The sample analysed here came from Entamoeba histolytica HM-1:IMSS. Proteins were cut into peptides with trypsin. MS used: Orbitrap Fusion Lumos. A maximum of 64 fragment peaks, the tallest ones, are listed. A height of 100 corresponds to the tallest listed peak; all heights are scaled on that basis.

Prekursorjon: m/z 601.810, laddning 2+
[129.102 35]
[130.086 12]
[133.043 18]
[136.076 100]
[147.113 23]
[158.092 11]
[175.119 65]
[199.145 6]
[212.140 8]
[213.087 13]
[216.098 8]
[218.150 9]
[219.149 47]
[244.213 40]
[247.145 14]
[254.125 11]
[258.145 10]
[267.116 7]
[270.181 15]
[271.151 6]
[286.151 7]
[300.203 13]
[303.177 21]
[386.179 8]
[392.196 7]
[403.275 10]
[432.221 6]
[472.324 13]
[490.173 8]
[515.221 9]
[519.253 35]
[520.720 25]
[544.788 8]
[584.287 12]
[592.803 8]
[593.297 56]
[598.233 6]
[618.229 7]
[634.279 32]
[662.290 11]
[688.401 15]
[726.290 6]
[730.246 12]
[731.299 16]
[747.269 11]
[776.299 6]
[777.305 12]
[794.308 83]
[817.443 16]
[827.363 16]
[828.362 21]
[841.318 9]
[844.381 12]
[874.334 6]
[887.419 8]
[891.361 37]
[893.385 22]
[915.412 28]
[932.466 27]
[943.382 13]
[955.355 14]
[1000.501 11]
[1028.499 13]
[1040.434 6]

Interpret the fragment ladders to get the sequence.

The precursor has m/z 601.810 and charge 2+, which gives a neutral mass of 1201.605 Da.

y-ion ladder, read starting at the C-terminus, from H2O plus a proton (19.018):
y1 175.119: +156.101 = R
y ion 472.324: +297.205 = an unresolved gap
y ion 688.401: +216.077 = a gap, perhaps D + T, or E + S
y ion 817.443: +129.042 = E
y ion 932.466: +115.023 = D
Mass difference, last y ion to MH+: 270.15 = a gap, perhaps N + R

b-ion ladder, read starting at the N-terminus, from a single proton (1.007):
b2 271.151: +270.144 = a gap, perhaps N + R
b3 386.179: +115.028 = D
b4 515.221: +129.042 = E
b6 731.299: +216.078 = a gap, perhaps D + T, or E + S
b7 844.381: +113.082 = L/I
b8 915.412: +71.031 = A
b9 1028.499: +113.087 = L/I
Subtract the last b ion from the whole peptide (MH+, less water): 156.10 = R

Partial sequence: [270.144 Da]DE[216.078 Da]LALR. Leu and Ile weigh the same, so both are written L.

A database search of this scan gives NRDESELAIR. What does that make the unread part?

270.144 Da is NR, whose residues add up to 270.144.
216.078 Da is SE, whose residues add up to 216.075.
Calculated mass 1201.605 Da; observed 1201.605 Da.

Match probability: 0.99
Fragment assignments:
158.092: y1-17
175.119: y1
254.125: b2-17
271.151: b2
386.179: b3
472.324: y4
515.221: b4
544.788: y9^2
592.803: precursor-18^2
593.297: precursor-17^2
688.401: y6
731.299: b6
817.443: y7
827.363: b7-17
844.381: b7
887.419: a8
915.412: b8
932.466: y8
1000.501: a9
1028.499: b9